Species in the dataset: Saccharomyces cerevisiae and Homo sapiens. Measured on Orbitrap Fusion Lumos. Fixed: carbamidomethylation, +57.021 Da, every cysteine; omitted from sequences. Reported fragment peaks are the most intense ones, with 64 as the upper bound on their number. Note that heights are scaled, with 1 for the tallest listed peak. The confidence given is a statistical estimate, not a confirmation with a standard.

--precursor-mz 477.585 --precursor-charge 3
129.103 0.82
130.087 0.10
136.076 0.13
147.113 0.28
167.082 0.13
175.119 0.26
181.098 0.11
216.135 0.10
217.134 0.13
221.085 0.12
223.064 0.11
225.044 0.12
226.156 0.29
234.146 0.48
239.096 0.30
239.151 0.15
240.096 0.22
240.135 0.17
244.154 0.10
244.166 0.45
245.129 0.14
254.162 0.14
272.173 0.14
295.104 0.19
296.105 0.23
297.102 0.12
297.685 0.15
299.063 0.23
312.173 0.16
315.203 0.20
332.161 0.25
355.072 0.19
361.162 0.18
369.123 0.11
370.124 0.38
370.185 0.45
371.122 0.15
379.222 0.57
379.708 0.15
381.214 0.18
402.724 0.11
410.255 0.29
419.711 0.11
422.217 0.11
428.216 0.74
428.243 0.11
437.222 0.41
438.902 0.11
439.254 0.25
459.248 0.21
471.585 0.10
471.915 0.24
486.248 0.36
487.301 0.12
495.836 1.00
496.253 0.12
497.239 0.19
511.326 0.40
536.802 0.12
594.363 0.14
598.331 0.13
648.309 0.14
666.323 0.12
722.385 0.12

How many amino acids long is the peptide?
12 residues in total.

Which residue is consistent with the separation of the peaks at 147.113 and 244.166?
Between the peaks lies a gap of 97.053, matching proline (P), for which the residue mass is 97.053.

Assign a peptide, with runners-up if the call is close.
QKQEPKT(ph)PVAPK
Confidence: 99%

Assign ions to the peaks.
y1-H2O = 129.10; y2 = 244.17; y5 = 511.33; y2-H2O = 226.16; y8-H3PO4^2+ = 410.26; y1 = 147.11; prec-NH3^3+ = 471.92; y8^2+ = 459.25; y3 = 315.20; b4-NH3 = 497.24; b2-NH3 = 240.14; b2-H2O = 239.15; y6-H3PO4^2+ = 297.69; y6-H3PO4 = 594.36; b4-H2O = 496.25; b6-NH3 = 722.39; y1-NH3 = 130.09; prec-H2O^3+ = 471.59

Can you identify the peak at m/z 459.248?
The peak at m/z 459.248 is y8^2+: the last 8 residues (PKTPVAPK), charge 2+.

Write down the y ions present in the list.
y1, y2, y3, y5 and y8.